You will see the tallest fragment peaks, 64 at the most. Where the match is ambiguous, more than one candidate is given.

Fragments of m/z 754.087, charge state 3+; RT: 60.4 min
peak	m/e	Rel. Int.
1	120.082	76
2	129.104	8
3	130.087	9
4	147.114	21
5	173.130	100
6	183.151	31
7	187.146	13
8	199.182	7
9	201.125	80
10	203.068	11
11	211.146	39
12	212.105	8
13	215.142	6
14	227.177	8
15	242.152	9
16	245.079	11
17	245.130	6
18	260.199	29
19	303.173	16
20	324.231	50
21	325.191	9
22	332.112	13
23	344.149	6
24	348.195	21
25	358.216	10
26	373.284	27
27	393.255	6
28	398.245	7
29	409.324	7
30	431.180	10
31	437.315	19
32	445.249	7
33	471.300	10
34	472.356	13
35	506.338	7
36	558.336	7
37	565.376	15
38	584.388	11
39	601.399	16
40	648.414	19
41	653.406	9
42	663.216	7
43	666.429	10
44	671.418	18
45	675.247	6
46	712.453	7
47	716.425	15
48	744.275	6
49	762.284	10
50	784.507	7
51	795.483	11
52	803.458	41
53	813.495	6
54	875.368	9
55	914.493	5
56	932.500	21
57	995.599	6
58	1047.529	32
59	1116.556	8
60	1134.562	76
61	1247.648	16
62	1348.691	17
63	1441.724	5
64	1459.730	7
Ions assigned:
- 147.114: y1
- 260.199: y2
- 373.284: y3
- 187.146: y3++
- 472.356: y4
- 601.399: y5
- 716.425: y6
- 803.458: y7
- 932.500: y8
- 1047.529: y9
- 1134.562: y10
- 1247.648: y11
- 1348.691: y12
- 201.125: b2
- 348.195: b3
- 445.249: b4
- 558.336: b5
- 671.418: b6
- 784.507: b7
- 129.104: y1-H2O
- 130.087: y1-NH3
- 914.493: y8-H2O
- 1116.556: y10-H2O
- 1459.730: y13-NH3
- 653.406: b6-H2O
- 995.599: b9-H2O
- 173.130: a2
- 183.151: int(PI-CO)
- 199.182: int(IL-CO)
- 203.068: int(SD)
- 211.146: int(PI)
- 215.142: int(TL)
- 227.177: int(IL)
- 242.152: int(LQ)
- 245.079: int(DE)
- 245.130: int(FP)
- 324.231: int(PIL)
- 332.112: int(SDE)
- 344.149: int(DEV)
- 358.216: int(LFP)
- 431.180: int(SDEV)
- 437.315: int(PILL)
- 471.300: int(LFPI)
- 565.376: int(PILLQ)
- 666.429: int(PILLQT)
- 120.082: imm(F)
Possible identities: {"SLFPILLQTLSDESDEVILK": "99%"}
Calculated mass: 2259.2250 Da
Bond coverage: 18 of 19
Organism: Homo sapiens

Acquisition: This sample is of Homo sapiens origin. Precursors were fragmented using HCD.